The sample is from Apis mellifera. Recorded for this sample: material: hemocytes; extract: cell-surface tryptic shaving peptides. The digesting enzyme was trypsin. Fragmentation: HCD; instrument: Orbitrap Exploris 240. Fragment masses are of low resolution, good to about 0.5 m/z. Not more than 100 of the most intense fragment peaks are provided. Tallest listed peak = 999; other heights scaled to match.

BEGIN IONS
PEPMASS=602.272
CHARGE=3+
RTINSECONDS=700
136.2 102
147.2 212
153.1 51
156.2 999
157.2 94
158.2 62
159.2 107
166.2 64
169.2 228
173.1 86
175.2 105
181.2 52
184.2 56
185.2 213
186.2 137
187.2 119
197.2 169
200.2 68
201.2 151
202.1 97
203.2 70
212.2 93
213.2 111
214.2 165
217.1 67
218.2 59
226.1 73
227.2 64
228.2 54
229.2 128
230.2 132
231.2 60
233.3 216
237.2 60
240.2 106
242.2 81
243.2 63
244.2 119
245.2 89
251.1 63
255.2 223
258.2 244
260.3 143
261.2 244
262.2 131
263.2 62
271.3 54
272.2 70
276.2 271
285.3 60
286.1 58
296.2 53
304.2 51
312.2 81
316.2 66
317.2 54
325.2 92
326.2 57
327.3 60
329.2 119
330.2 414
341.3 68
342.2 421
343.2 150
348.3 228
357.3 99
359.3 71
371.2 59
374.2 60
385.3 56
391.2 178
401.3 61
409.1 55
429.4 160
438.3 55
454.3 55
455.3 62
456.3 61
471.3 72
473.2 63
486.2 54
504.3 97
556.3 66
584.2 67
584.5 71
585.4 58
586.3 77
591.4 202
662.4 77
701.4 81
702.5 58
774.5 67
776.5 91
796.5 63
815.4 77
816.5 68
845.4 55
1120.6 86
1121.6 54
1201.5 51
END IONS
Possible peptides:
1) VNDPMKNDDNASIDEK	99%
Mods: none; Chemical formula: C72H117N21O31S; Calculated monoisotopic mass: 1803.7945 Da; Matched intensity: 20%; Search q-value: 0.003; Species: Apis mellifera; Order not shown by the fragments: V1-N2, P4-K6, N7-D9
Explained peaks: [(147.2, "y1"), (276.2, "y2"), (391.2, "y3"), (504.3, "y4"), (591.4, "y5"), (296.2, "y5^2"), (662.4, "y6"), (776.5, "y7"), (1120.6, "y10"), (796.5, "y14^2"), (214.2, "b2"), (329.2, "b3"), (258.2, "y2-18"), (374.2, "y3-17"), (197.2, "b2-17"), (312.2, "b3-17"), (1121.6, "y10 13C")]